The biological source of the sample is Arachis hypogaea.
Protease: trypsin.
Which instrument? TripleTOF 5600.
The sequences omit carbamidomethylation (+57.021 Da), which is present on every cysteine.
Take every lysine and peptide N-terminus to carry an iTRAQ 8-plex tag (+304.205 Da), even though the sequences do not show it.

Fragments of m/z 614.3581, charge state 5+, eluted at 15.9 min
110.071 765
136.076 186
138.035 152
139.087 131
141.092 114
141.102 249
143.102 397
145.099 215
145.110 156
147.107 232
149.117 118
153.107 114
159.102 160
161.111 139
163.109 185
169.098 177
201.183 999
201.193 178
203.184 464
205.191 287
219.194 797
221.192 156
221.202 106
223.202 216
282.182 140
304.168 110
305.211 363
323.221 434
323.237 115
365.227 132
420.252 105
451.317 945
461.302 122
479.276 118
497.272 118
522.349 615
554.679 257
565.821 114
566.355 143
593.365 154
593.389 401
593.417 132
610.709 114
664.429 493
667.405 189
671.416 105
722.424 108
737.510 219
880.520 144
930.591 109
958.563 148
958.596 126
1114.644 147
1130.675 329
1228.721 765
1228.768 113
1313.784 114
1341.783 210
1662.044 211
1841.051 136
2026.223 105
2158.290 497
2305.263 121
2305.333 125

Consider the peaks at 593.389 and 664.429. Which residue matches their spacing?
Between the peaks lies a gap of 71.040, matching alanine (A), for which the residue mass is 71.037.

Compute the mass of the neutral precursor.
The expression (m/z − 1.00728) × 5 evaluates to 3066.754 Da.

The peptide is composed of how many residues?
Its length is 17 residues.

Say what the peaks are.
136.076 immonium Y, 282.182 int. PAL, 305.211 intact tag, 451.317 y1, 497.272 int. PALTN, 522.349 y2, 554.679 b6(3+), 593.389 y3, 610.709 b8(3+), 664.429 y4, 737.510 b1, 1130.675 b4, 1662.044 b6, 2026.223 b10-H2O, 2158.290 b11, 2305.333 b12

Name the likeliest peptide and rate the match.
KYTEVKPALTNM(+15.99)VAAAK (prob. 0.99)

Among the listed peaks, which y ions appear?
y1, y2, y3 and y4.